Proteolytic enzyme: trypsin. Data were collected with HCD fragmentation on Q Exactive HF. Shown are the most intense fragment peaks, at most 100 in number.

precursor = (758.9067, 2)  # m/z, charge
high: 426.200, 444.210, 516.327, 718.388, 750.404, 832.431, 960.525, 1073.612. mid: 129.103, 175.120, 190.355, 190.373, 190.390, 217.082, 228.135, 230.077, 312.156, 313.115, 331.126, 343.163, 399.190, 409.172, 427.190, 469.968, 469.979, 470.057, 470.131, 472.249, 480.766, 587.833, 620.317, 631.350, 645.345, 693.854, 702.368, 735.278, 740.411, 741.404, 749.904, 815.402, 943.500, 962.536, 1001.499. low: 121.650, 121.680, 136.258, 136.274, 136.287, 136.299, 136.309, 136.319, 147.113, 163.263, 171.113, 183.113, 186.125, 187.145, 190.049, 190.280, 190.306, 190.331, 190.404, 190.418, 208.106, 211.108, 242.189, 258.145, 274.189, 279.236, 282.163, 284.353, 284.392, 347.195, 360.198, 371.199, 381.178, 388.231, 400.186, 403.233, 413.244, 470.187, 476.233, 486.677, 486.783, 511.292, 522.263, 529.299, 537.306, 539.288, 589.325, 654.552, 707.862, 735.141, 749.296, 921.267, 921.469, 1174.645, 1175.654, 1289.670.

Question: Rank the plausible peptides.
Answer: LNDTIKNSDKNVR (very high)

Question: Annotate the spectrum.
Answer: {"175.120": "y1", "211.108": "b2-17", "217.082": "int(DT)", "228.135": "b2", "230.077": "int(ND)", "242.189": "int(IK)", "274.189": "y2", "313.115": "int(NDT-18)", "331.126": "int(NDT)", "343.163": "b3", "388.231": "y3", "426.200": "b4-18", "444.210": "b4", "472.249": "y8-17^2", "480.766": "y8^2", "516.327": "y4", "537.306": "y9^2", "539.288": "b5-18", "587.833": "y10^2", "631.350": "y5", "645.345": "y11^2", "693.854": "y12-17^2", "702.368": "y12^2", "718.388": "y6", "749.904": "parent-18^2", "750.404": "parent-17^2", "815.402": "y7-17", "832.431": "y7", "943.500": "y8-17", "960.525": "y8", "1001.499": "b9", "1073.612": "y9", "1174.645": "y10", "1175.654": "y10+i"}